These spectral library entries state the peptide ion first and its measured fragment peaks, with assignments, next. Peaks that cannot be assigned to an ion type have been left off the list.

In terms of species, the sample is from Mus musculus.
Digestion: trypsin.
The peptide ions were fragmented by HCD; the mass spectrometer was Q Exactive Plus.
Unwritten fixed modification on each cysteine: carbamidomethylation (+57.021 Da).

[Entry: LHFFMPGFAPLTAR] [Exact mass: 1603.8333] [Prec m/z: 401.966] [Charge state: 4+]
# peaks
120.081 : 999 (imm. F)
398.219 : 866 (b3)
347.203 : 652 (y3)
175.119 : 568 (y1)
251.150 : 543 (b2)
557.342 : 447 (y5)
155.082 : 428 (PG internal)
302.149 : 335 (PGF internal)
832.469 : 314 (y8)
545.285 : 246 (b4)
373.187 : 197 (PGFA internal)
539.328 : 193 (y5-H2O)
830.401 : 179 (b7)
246.156 : 176 (y2)
628.376 : 176 (y6)
460.289 : 164 (y4)
676.329 : 85 (b5)
517.293 : 74 (a4)
158.093 : 65 (y1-NH3)
127.086 : 62 (PG-CO internal)
177.103 : 61 (GF-CO internal)
205.097 : 58 (GF internal)
977.477 : 51 (b8)
432.205 : 49 (HFF internal)
442.276 : 46 (y4-H2O)
540.318 : 46 (y5-NH3)
211.144 : 44 (PL internal)
264.143 : 39 (b4-H2O 2+)
285.134 : 38 (HF internal)
Confidence: 0.99

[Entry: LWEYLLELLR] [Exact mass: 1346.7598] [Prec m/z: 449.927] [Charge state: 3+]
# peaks
530.330 : 999 (y4)
401.287 : 567 (y3)
175.119 : 470 (y1)
300.170 : 422 (b2)
429.212 : 358 (b3)
643.413 : 312 (y5)
288.203 : 208 (y2)
512.318 : 195 (y4-H2O)
272.176 : 154 (a2)
316.130 : 143 (WE internal)
102.055 : 134 (imm. E)
592.274 : 130 (b4)
243.134 : 125 (LE internal)
479.192 : 117 (WEY internal)
406.197 : 110 (EYL internal)
215.139 : 110 (LE-CO internal)
271.176 : 108 (y2-NH3)
159.091 : 102 (imm. W)
136.076 : 92 (imm. Y)
564.281 : 81 (a4)
293.112 : 77 (EY internal)
158.093 : 73 (y1-NH3)
705.356 : 64 (b5)
227.175 : 59 (LL internal)
519.280 : 56 (EYLL internal)
277.154 : 52 (YL internal)
677.363 : 51 (a5)
356.218 : 50 (LLE internal)
199.180 : 49 (LL-CO internal)
265.118 : 41 (EY-CO internal)
388.186 : 24 (EYL-H2O internal)
249.159 : 22 (YL-CO internal)
Confidence: 0.99